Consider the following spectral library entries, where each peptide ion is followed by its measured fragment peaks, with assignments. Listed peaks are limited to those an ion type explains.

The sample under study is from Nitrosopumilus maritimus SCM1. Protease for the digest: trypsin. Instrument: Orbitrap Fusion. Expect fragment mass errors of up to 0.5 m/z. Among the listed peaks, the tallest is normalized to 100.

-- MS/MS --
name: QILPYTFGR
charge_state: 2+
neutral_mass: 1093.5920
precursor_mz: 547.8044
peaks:
853.5/36 = y7
846.4/2 = b7-NH3
740.4/100 = y6
723.4/2 = y6-NH3
644.3/5 = y5 M+1
643.4/12 = y5
538.8/21 = precursor-H2O++
481.3/2 = y4 M+1
480.3/13 = y4
379.2/5 = y3
370.7/26 = y6++
361.2/2 = y3-H2O
355.3/8 = b3
337.2/15 = b3-H2O
242.2/18 = b2
232.3/3 = y2
224.2/15 = b2-H2O
214.1/37 = a2
175.1/4 = y1
136.1/2 = immonium Y
120.1/6 = immonium F
Confidence: secure, 99%

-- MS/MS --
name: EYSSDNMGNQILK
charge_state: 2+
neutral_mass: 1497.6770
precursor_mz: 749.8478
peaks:
1207.6/37 = y11 M+1
1206.6/69 = y11
1189.7/11 = y11-NH3
1126.5/5 = b10
1120.6/19 = y10 M+1
1119.7/45 = y10
1108.4/8 = b10-H2O
1102.6/10 = y10-NH3
1033.6/17 = y9 M+1
1032.6/36 = y9
1015.6/8 = y9-NH3
918.6/17 = y8 M+1
917.6/50 = y8
809.3/13 = b7-H2O
804.5/11 = y7 M+1
803.5/45 = y7
685.4/6 = y12++
678.3/11 = b6-H2O
672.4/84 = y6
615.4/14 = y5
564.2/8 = b5-H2O
501.3/10 = y4
449.2/7 = b4-H2O
380.2/5 = b3
374.3/6 = y3 M+1
373.3/22 = y3
362.1/39 = b3-H2O
356.2/5 = y3-NH3
293.2/17 = b2
275.1/20 = b2-H2O
265.2/100 = a2
260.2/41 = y2
242.2/6 = y2-H2O
147.2/41 = y1
136.1/25 = immonium Y
129.1/18 = y1-H2O
Confidence: secure, 99%